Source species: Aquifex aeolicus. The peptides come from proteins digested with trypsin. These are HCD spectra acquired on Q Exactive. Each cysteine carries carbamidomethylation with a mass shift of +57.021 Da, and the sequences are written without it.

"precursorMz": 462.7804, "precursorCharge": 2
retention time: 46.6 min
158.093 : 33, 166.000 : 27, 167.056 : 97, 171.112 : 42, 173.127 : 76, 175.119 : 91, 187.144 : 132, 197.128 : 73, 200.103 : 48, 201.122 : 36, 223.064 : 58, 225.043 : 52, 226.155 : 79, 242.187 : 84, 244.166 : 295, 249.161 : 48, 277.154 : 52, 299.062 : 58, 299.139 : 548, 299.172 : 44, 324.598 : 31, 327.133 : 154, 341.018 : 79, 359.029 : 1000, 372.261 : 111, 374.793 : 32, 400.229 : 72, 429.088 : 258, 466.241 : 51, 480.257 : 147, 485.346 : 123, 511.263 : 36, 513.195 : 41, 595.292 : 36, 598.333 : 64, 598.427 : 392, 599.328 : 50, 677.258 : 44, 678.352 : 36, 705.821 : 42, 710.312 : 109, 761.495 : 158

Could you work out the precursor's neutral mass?
Neutral mass = 2 × (m/z − 1.00728) = 923.546 Da.

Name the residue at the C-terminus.
Residue: lysine (K).

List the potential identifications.
1) YYLLKPK: 0.99

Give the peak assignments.
244.166  y2
372.261  y3
485.346  y4
598.427  y5
761.495  y6
327.133  b2
226.155  y2-H2O
299.139  a2

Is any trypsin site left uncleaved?
Missed cleavages: none.

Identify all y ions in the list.
y2, y3, y4, y5 and y6.

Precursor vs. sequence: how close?
Theoretical m/z = 462.7813, thus error = -1.9 ppm.

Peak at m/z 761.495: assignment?
The signal at m/z 761.495 corresponds to y6, namely the last 6 residues (YLLKPK), charge 1+.